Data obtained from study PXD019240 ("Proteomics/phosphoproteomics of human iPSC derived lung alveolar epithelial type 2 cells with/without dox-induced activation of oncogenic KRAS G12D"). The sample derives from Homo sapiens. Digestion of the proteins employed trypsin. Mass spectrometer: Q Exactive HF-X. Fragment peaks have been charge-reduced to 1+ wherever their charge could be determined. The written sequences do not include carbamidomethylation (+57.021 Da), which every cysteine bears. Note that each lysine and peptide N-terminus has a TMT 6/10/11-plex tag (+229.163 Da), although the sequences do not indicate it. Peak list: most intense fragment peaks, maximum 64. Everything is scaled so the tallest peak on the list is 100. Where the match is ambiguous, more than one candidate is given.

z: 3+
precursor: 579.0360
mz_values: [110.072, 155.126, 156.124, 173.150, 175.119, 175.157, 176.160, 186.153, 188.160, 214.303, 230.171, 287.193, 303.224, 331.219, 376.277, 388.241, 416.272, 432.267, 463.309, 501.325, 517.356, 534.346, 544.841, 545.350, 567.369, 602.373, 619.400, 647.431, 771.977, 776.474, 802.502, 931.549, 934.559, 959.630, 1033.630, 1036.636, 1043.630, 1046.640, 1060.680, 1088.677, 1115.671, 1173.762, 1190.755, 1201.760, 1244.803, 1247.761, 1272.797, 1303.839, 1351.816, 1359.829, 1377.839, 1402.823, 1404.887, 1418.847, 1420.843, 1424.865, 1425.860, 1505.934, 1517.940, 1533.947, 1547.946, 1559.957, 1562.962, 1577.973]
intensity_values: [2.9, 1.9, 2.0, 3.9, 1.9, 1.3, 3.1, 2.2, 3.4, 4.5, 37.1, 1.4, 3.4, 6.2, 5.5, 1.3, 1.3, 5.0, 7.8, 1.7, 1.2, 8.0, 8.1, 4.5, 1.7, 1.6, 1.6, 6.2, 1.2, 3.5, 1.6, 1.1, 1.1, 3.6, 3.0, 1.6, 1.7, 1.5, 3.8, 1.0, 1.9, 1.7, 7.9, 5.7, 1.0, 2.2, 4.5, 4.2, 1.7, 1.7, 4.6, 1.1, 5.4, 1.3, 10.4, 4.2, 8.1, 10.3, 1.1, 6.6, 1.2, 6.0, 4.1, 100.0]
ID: TTLGKELASK, 0.99
Elemental formula: C69[13C]12H142N15[15N]3O22
Theoretical neutral mass: 1734.0860 Da
From protein: Adenylate kinase isoenzyme 6 (AK6, Q9Y3D8)
Location: 17-26
Species: Homo sapiens
Observed mass: 1734.086 Da
Residues whose order the peaks leave open: none
Ions assigned:
230.17 cleaved tag
303.22 a1
331.22 b1
376.28 y1
432.27 b2
463.31 y2
517.36 a3
534.35 y3
544.84 b6^2+
545.35 b3
567.37 y6^2+
602.37 b4
647.43 y4
776.47 y5
959.63 b5
1060.68 a6
1088.68 b6
1173.76 a7
1190.76 y7
1201.76 b7
1244.80 a8
1272.80 b8
1303.84 y8
1359.83 b9
1404.89 y9